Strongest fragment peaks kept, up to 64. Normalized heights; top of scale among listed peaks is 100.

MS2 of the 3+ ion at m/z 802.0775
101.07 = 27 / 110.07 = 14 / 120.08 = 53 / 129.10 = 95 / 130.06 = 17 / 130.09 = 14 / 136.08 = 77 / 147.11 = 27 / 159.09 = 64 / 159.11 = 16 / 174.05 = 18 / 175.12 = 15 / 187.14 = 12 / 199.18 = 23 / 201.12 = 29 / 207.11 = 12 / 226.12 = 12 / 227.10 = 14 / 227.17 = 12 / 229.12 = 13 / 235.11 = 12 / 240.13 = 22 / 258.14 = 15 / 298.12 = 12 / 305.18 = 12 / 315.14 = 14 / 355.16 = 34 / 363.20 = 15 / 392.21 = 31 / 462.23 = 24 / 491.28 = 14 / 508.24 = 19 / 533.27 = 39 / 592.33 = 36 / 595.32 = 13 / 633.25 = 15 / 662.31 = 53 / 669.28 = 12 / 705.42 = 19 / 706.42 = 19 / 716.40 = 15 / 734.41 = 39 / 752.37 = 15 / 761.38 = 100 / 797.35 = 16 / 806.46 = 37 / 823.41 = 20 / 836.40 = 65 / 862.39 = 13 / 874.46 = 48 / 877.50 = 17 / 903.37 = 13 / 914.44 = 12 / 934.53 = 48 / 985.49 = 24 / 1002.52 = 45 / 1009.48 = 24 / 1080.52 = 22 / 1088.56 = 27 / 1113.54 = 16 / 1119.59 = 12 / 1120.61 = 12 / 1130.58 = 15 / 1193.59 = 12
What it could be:
1) LLKESYPEQWQQIVEANNSK [99%]
Chemical formula: C107H166N28O35 | Share of listed intensity explained: 59% | Backbone bonds with an ion: 11 of 19 | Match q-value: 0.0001 | Source protein: Ribosomal RNA small subunit methyltransferase B (rsmB, Q9KVU5) | Organism: Vibrio cholerae | Residues the ladder does not order: K3-Y6, P7-Q9, N17-S19
Peak labels:
immonium Q 101.07
y1-18 129.10
y1-17 130.09
immonium Y 136.08
y1 147.11
immonium W 159.09
a2 199.18
int. VE-28 201.12
int. PE 227.10
b2 227.17
int. VE 229.12
int. KE-18 240.13
int. KE 258.14
int. QW 315.14
int. PEQ 355.16
y4 462.23
int. KESY 508.24
y5 533.27
y6 662.31
a6 706.42
b6-18 716.40
b6 734.41
y7 761.38
int. PEQWQQ 797.35
y8 874.46
y9-17 985.49
y9 1002.52
y18-18^2 1080.52
b9 1088.56
y10 1130.58

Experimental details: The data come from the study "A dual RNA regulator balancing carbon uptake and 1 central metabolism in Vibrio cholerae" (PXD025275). Sample organism: Vibrio cholerae O1 biovar El Tor str. N16961. Sample conditions: material: cell lysate immunoprecipitate; genotype: wild type with SPA-tagged vcdP over-expression plasmid; treatment: anti-FLAG pull-down; medium: LB; time: mid-log phase. The enzyme used for digestion was trypsin. The instrument in this experiment was Q Exactive Plus; ions were fragmented by HCD.